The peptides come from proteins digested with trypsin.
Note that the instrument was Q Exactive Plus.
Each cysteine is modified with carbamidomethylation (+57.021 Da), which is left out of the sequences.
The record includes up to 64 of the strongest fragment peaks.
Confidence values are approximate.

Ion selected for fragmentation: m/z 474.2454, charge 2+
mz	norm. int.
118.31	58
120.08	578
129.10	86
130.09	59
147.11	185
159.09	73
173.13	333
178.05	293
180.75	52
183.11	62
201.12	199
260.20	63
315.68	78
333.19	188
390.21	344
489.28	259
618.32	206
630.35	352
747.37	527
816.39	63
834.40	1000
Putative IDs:
* LSEEVGWK (prob. 99%)
PTMs: none | Molecular formula: C43H66N10O14 | Calculated monoisotopic mass: 946.4760 Da | Precursor error: +0.3 ppm | Neutral mass: 946.476 Da
Peak annotations: 129.10 y1-H2O+ | 130.09 y1-NH3+ | 147.11 y1+ | 159.09 imm W | 173.13 a2+ | 183.11 b2-H2O+ | 201.12 b2+ | 333.19 y2+ | 390.21 y3+ | 489.28 y4+ | 618.32 y5+ | 747.37 y6+ | 816.39 y7-H2O+ | 834.40 y7+